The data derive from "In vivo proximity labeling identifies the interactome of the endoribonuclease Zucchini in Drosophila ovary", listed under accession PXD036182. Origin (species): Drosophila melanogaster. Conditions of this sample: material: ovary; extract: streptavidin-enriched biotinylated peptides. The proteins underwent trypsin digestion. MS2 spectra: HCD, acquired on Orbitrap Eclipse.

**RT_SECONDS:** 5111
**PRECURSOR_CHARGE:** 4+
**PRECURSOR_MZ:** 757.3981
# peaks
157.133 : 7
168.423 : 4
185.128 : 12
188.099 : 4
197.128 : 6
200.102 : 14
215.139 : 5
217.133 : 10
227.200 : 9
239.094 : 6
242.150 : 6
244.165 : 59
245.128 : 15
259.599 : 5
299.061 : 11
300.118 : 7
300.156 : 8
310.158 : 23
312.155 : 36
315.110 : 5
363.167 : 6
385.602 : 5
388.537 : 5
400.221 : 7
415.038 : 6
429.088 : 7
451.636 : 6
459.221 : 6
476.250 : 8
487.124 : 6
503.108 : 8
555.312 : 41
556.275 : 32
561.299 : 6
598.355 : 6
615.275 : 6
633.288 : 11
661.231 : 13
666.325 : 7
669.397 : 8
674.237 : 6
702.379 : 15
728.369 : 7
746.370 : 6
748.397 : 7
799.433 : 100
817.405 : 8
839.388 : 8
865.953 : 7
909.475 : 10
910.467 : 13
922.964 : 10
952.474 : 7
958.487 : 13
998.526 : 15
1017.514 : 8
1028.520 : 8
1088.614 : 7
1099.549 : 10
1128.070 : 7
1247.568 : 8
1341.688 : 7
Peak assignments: 799.433 = y7; 244.165 = y2; 555.312 = y5; 312.155 = int(PVD); 556.275 = int(PFPVD); 998.526 = y9; 245.128 = int(PF); 702.379 = y6; 200.102 = int(AQ); 910.467 = y8-NH3; 958.487 = b18++; 185.128 = b2; 633.288 = b6; 922.964 = b17++; 217.133 = int(PF-CO); 909.475 = y8-H2O; 300.156 = b3; 817.405 = b8; 1247.568 = b12; 157.133 = a2; 400.221 = y7++; 746.370 = b7; 242.150 = int(QL); 459.221 = int(FPVD); 197.128 = int(PV); 615.275 = b6-H2O
Assignment: IADGFELAAQC[Carbamidomethyl]AIKQLDAIAQPFPVDPK (0.90)
Modifications: carbamidomethylation on C11 | Elemental formula: C137H216N34O41S | Monoisotopic mass: 3025.5583 Da | Cleavages seen: 13 of 27 | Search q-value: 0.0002 | Observed mass: 3025.563 Da | Order taken from the database: I1-A2, G4-E6, A9-A12, I13-D17, A20-Q21, P24-D26, P27-K28